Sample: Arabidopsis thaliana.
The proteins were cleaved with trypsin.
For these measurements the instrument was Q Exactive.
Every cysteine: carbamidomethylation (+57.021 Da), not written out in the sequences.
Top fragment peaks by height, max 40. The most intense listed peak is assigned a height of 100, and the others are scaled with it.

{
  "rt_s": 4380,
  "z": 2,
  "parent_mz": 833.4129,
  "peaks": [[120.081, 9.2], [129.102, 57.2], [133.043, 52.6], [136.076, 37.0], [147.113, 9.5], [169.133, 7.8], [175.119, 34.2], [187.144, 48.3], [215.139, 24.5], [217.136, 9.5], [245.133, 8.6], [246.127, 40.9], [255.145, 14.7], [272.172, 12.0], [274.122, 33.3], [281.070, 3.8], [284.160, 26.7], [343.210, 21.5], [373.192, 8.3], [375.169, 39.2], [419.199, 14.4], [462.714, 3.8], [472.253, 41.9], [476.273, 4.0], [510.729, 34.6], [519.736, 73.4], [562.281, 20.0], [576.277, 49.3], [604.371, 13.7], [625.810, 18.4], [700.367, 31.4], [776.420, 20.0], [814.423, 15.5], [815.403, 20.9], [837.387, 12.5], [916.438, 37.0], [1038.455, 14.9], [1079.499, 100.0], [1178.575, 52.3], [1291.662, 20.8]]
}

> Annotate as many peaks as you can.
175.119 y1, 272.172 y2, 343.210 y3, 472.253 y4, 700.367 y6, 815.403 y7, 916.438 y8, 1079.499 y9, 1178.575 y10, 1291.662 y11, 215.139 b2, 375.169 b3, 255.145 y2-NH3, 187.144 a2, 246.127 internal-LC-CO, 274.122 internal-LC, 373.192 internal-CLV, 133.043 imm C(cam), 136.076 imm Y

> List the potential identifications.
TLCLVYTDLDEAPR
Estimated confidence: firm
Could also be: none found

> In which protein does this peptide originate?
Putative calcium-transporting ATPase 11, plasma membrane-type (ACA11, Q9M2L4), residues 617 to 630; it is shared, with other genes numbering 2.